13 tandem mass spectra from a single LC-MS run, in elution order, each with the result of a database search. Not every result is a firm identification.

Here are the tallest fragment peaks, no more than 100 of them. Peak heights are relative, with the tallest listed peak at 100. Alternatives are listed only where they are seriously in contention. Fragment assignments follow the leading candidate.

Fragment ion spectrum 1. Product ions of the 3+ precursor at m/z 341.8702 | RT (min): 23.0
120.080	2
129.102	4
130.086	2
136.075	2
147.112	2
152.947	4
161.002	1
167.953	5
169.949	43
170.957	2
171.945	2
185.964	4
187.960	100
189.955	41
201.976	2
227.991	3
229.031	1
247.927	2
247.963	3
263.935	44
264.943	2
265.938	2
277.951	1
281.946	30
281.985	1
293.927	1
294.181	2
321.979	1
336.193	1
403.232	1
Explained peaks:
  147.112 y1 +K
  294.181 y2 +F
  129.102 b2(2+) +KK
  130.086 y1-17
  403.232 b3-17
  336.193 parent-17(3+)
  120.080 Imm-F
  136.075 Imm-Y
Top hit: KKYPNVFK (confidence 85%)
Molecular formula: C50H78N12O11
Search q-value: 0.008

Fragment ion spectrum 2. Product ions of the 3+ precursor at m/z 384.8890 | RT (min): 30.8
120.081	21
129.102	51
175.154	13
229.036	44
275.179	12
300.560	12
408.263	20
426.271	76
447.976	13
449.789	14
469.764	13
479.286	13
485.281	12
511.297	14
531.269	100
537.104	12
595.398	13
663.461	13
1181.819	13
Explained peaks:
  531.269 y4
  426.271 b4
  469.764 b8(2+)
  408.263 b4-18
Top hit: KPVTPVC[Carbamidomethyl]RVP (confidence 90%)
Molecular formula: C51H89N15O13S
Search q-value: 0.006

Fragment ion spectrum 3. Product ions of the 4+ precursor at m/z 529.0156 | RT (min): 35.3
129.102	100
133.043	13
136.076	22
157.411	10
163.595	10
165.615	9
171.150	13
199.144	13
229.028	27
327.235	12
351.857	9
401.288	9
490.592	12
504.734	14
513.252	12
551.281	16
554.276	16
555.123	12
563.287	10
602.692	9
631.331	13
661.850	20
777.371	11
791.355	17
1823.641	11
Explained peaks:
  513.252 y9(2+)
  661.850 y12(2+) +VVV
  327.235 b3 +KVV
  631.331 b6 +GC[Carbamidomethyl]S
  791.355 b7 +C[Carbamidomethyl]
  504.734 y9-17(2+)
  554.276 y10-17(2+)
  133.043 Imm-C(cam)
  136.076 Imm-Y
Top hit: KVVGC[Carbamidomethyl]SC[Carbamidomethyl]VVVKDYGKESQA (confidence 60%)

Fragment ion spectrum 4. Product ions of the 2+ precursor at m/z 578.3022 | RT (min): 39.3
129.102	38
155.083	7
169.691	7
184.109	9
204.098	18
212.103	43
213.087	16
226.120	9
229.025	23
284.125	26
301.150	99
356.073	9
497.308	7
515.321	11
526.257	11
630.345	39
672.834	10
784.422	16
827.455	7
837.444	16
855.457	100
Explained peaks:
  204.098 y2 +NA
  301.150 y3 +P
  526.257 y6 +PGA
  515.321 b5
  630.345 b6 +D
  784.422 b8 +PG
  855.457 b9 +A
  284.125 y3-17
  497.308 b5-18
  837.444 b9-18
  155.083 int PG
  184.109 int PN-28
  212.103 int PN
  213.087 int DP
  226.120 int PGA
Top hit: KSLSVDPGAPNA (confidence 90%)
Molecular formula: C49H82N14O18
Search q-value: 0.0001

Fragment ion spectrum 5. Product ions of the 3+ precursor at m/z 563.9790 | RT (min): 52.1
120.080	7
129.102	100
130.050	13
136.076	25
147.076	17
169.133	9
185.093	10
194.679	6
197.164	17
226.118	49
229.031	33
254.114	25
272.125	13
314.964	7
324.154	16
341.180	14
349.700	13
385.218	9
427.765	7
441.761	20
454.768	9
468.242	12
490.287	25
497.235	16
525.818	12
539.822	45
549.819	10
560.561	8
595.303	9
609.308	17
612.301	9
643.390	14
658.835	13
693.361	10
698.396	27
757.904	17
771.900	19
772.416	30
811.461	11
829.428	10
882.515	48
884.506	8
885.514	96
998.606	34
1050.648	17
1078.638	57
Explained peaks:
  341.180 y3 +PQP
  612.301 y6 +PSS
  698.396 b7
  349.700 b7(2+)
  882.515 b9 +LA
  441.761 b9(2+)
  490.287 b10(2+) +P
  1078.638 b11 +V
  539.822 b11(2+)
  226.118 y2-18
  324.154 y3-17
  497.235 y5-18
  693.361 y7-18
  772.416 y16-18(2+)
  1050.648 a11
  254.114 int PSS-18
  272.125 int PSS
  468.242 int PVPSS
Top hit: KRALGGDLAPVPSSPQP (confidence 90%)
Molecular formula: C74H124N22O23
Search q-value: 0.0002

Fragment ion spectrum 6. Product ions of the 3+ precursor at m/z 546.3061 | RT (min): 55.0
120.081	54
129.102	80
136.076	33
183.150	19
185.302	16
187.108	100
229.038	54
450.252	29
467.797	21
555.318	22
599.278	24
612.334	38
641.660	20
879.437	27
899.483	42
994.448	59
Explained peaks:
  187.108 y2 +PA
  899.483 b8
  450.252 b8(2+)
  555.318 b10(2+) +PL
  612.334 b11(2+) +N
Top hit: KGVREVTEPLNLNPA (confidence 90%)
Molecular formula: C71H121N21O23
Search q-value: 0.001

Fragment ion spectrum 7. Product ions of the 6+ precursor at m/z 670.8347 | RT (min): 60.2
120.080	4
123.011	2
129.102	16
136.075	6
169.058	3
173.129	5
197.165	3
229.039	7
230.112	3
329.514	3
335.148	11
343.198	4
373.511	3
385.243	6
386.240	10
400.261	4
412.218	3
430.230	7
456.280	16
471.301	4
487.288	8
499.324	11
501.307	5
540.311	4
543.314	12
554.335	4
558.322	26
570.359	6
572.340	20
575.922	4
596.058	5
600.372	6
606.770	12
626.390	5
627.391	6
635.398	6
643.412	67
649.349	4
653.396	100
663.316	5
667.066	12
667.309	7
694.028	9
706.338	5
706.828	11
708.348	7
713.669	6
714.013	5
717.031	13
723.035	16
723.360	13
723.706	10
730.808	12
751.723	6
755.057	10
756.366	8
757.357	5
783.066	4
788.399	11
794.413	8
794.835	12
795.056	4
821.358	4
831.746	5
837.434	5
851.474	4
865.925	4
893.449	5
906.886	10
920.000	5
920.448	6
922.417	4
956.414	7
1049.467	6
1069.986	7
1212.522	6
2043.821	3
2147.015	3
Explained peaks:
  335.148 y2 +C[Carbamidomethyl]R
  706.338 y5 +KQD
  821.358 y6 +D
  1049.467 y8 +EV
  1212.522 y9 +Y
  606.770 y9(2+)
  663.316 y10(2+) +I
  706.828 y11(2+) +S
  756.366 y12(2+) +V
  794.413 b14(2+)
  694.028 b18(3+)
  723.035 b19(3+) +S
  136.075 Imm-Y
Top hit: KRATTEDRNTALETLHQNSITQVSIYEVDKQDC[Carbamidomethyl]R (confidence 90%)
Molecular formula: C166H275N53O61S
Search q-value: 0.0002

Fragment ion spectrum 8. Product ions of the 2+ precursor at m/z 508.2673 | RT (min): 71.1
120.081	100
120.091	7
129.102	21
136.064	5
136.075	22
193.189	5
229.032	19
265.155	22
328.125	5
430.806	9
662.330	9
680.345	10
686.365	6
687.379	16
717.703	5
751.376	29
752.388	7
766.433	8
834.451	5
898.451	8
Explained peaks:
  265.155 y2 +FV
  680.345 b6
  751.376 b7 +A
  898.451 b8 +F
  662.330 b6-18
  687.379 b7-64
  834.451 b8-64
  120.081 Imm-F
Top hit: KLGFM[Oxidation]SAFV (confidence 45%); alternatively KYQM[Oxidation]LAFV (confidence 45%)

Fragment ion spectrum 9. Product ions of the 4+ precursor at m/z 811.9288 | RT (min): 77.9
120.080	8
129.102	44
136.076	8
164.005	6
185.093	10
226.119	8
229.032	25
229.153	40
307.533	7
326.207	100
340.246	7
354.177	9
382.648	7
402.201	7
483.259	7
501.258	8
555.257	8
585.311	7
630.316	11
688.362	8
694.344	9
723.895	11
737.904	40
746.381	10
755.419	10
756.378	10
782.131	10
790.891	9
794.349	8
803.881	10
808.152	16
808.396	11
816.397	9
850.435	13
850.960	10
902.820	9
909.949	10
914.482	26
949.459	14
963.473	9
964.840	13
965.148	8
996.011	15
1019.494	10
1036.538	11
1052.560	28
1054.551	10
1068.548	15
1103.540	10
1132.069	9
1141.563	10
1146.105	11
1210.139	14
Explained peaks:
  229.153 y2 +PL
  326.207 y3 +P
  688.362 b12(2+)
  737.904 b13(2+) +V
  914.482 b16(2+) +PQQ
  996.011 b17(2+) +Y
  1052.560 b18(2+) +L
  1210.139 b20(2+) +WE
  354.177 int PQQ
  816.397 int PQQYLW
  136.076 Imm-Y
Top hit: KLLLHC[Carbamidomethyl]EGRGNPVPQQYLWEKEGSVPPL (confidence 90%)
Molecular formula: C147H230N40O41S
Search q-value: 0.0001

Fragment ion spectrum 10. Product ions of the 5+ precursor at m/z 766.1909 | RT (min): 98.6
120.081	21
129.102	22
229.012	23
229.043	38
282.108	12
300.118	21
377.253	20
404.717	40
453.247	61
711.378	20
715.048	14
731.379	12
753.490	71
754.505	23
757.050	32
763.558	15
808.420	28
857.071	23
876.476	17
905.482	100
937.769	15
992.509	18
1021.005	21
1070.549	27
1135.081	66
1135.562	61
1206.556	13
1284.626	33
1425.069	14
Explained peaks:
  711.378 y6
  808.420 y7 +P
  404.717 y7(2+)
  905.482 y8 +P
  453.247 y8(2+)
  731.379 y13(2+)
  992.509 b16(2+)
  1021.005 b17(2+) +G
  1070.549 b18(2+) +V
  1135.081 b19(2+) +E
  757.050 b19(3+)
  1284.626 b22(2+) +PSD
  282.108 int PSD-18
  300.118 int PSD
  120.081 Imm-F
Top hit: KFSSDRTITEYAREIWGVEPSDLQIPPPNIPRD (confidence 90%)
Molecular formula: C171H264N46O54
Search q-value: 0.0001

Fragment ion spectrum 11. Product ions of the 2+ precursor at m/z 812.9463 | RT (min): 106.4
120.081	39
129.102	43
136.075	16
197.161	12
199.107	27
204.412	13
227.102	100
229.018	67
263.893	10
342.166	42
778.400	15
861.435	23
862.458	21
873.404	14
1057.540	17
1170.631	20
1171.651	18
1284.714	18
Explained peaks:
  342.166 y3 +PEP
  861.435 b7
  1057.540 b9 +PV
  1170.631 b10 +L
  227.102 y2-18
  120.081 Imm-F
Top hit: KLDDIFEPVLIPEP (confidence 90%)
Molecular formula: C77H121N15O23
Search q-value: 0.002

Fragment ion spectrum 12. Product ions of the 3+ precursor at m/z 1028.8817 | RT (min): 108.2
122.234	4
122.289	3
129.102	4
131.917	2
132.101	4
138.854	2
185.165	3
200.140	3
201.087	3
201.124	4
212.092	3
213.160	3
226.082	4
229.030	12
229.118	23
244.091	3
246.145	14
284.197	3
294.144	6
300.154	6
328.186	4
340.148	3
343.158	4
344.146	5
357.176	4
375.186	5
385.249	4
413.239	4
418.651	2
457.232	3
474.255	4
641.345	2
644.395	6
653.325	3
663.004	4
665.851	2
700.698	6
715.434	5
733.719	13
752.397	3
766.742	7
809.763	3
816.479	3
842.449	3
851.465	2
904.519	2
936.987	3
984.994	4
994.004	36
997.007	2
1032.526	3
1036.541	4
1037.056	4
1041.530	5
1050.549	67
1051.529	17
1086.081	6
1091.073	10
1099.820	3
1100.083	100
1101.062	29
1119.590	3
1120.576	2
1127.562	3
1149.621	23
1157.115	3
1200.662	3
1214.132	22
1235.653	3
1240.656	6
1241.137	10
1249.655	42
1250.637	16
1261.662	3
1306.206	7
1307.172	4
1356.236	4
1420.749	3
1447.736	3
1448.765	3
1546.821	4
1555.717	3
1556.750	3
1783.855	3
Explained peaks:
  132.101 y1 +L
  246.145 y2 +N
  375.186 y3 +E
  474.255 y4 +V
  644.395 b6
  715.434 b7 +A
  816.479 b8 +T
  1119.590 b11 +STD
  1261.662 b13 +AA
  1546.821 b16 +SVV
  842.449 b17(2+) +H
  994.004 b20(2+) +STD
  1050.549 b21(2+) +L
  1100.083 b22(2+) +V
  1149.621 b23(2+) +V
  1214.132 b24(2+) +E
  1249.655 b25(2+) +A
  1306.206 b26(2+) +I
  229.118 y2-17
  357.176 y3-18
  457.232 y4-17
  641.345 y6-17
  1032.526 y20-17(2+)
  413.239 b4-17
  665.851 b14-18(2+)
  984.994 b20-18(2+)
  1041.530 b21-18(2+)
  1091.073 b22-18(2+)
  1240.656 b25-18(2+)
  1241.137 b25-17(2+)
  185.165 int LV-28
  201.087 int EA
  201.124 int LS
  213.160 int LV
  226.082 int EN-18
  244.091 int EN
  284.197 int AIV
  300.154 int VEA
  328.186 int DLV
  343.158 int VEN
Top hit: KTLSTIATSTDAASVVHSTDLVVEAIVENL (confidence 99%)
Molecular formula: C133H226N34O49
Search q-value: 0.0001

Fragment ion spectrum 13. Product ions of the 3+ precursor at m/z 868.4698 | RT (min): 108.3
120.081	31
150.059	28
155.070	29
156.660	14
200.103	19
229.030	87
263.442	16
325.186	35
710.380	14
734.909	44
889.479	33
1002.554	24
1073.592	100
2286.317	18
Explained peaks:
  150.059 y1 +M
  889.479 b9
  1002.554 b10 +L
  1073.592 b11 +A
  734.909 b15(2+)
  200.103 int AQ
  325.186 int PIN
  120.081 Imm-F
Top hit: KLAYVAAGDLAPINAFIGGLAAQEVM (confidence 60%)

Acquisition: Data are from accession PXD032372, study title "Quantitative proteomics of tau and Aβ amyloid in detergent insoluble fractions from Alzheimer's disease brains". Sampled organism(s): Homo sapiens. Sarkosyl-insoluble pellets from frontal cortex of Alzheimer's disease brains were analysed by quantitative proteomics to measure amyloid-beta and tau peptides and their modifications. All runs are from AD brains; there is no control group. Sample conditions: material: frontal cortex; clinical group: Alzheimer's disease. For digestion, Lys-N was used. Note that the data were acquired on Orbitrap Eclipse with HCD fragmentation.